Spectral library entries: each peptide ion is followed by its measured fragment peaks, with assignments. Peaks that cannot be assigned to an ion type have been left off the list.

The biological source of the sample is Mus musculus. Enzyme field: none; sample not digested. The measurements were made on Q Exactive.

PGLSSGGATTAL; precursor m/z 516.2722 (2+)
[127.0864,69] a_2
[132.1018,809] y_1
[155.0814,278] b_2
[203.1389,365] y_2
[268.1652,146] b_3
[355.1964,80] b_4
[556.2686,145] b_7
[609.2997,112] b_8-H2O
[627.3115,365] b_8
[710.3411,265] b_9-H2O
[728.3495,92] b_9
[811.3938,999] b_10-H2O
[829.3936,131] b_10
[882.4263,124] b_11-H2O
[900.4386,77] b_11
Match probability: 99%

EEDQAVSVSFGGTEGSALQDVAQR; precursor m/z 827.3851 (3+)
[101.0702,85] immonium Q
[102.0550,100] a_1
[120.0809,354] immonium F
[159.1120,83] int. VS-CO
[175.1186,287] y_1
[187.1076,99] int. VS
[198.0863,68] int. GGT-H2O
[207.1122,228] int. SF-CO
[216.0978,86] int. GGT
[231.0966,130] a_2
[235.1064,106] int. SF
[241.0809,105] b_2-H2O
[244.0920,239] int. DQ
[259.0908,87] b_2
[303.1763,220] y_2
[315.1289,146] int. DQA
[355.1241,71] int. EDQ-H2O
[356.1070,117] b_3-H2O
[373.1336,159] int. EDQ
[374.2133,599] y_3
[444.1728,72] int. EDQA
[473.2819,328] y_4
[484.1658,268] b_4-H2O
[555.2042,528] b_5-H2O
[573.2142,339] b_5
[588.3085,608] y_5
[654.2689,148] b_6-H2O
[655.2621,106] b_6-NH3
[672.2816,391] b_6
[685.8352,89] y_14-H2O²⁺
[698.3522,79] y_6-H2O
[699.3452,119] y_6-NH3
[716.3653,999] y_6
[741.3030,401] b_7-H2O
[759.3177,102] b_7
[829.4485,941] y_7
[840.3756,74] b_8-H2O
[858.3786,87] b_8
[900.4851,487] y_8
[987.5175,306] y_9
[1026.5198,109] y_10-H2O
[1044.5378,995] y_10
[1173.5845,330] y_11
[1274.6143,67] y_12
[1331.6344,100] y_13
[1388.6584,243] y_14
[1604.7594,182] y_16-H2O
[1622.7797,186] y_16
[1790.8605,91] y_18-H2O
Match probability: 90%

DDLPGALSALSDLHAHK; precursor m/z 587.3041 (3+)
[110.0711,35] immonium H
[127.0863,10] int. PG-CO
[129.1016,64] y_1-H2O
[130.0858,11] y_1-NH3
[147.1120,22] y_1
[155.0808,47] int. PG
[173.1277,15] int. LS-CO
[201.1222,21] int. LS
[203.0650,56] a_2
[209.1027,12] int. HA
[226.1172,133] int. PGA
[231.0600,129] b_2
[266.1599,15] y_2-H2O
[284.1706,35] y_2
[316.1486,22] a_3
[339.2010,58] int. LPGA
[344.1431,32] b_3
[355.2061,31] y_3
[366.1757,31] int. DLH
[426.2325,26] int. PGALS
[492.2658,35] y_4
[497.2699,36] int. PGALSA
[605.3501,48] y_5
[720.3745,32] y_6
[789.3959,25] y_7-H2O
[807.4066,137] y_7
[902.4776,16] y_8-H2O
[920.4879,107] y_8
[973.5228,11] y_9-H2O
[991.5270,91] y_9
[1060.5454,33] y_10-H2O
[1078.5586,196] y_10
[1191.6353,73] y_11
[1262.6809,42] y_12
[1301.6919,20] y_13-H2O
[1319.7050,116] y_13
[1398.7428,179] y_14-H2O
[1416.7522,999] y_14
[1529.8311,57] y_15
Match probability: 99%

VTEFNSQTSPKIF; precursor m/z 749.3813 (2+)
[101.0698,275] immonium Q
[102.0552,371] immonium E
[120.0809,999] immonium F
[166.0863,142] y_1
[173.1282,504] a_2
[183.1124,407] b_2-H2O
[201.1227,472] b_2
[279.1703,82] y_2
[312.1552,486] b_3-H2O
[313.1855,118] int. SPK
[330.1661,95] b_3
[339.2379,198] int. PKI
[426.2722,78] int. SPKI
[504.3185,625] y_4
[591.3485,126] y_5
[692.3971,116] y_6
[740.3684,98] parent-H2O²⁺
[907.4796,252] y_8
[1021.5308,463] y_9
[1398.7019,156] y_12
Match probability: 99%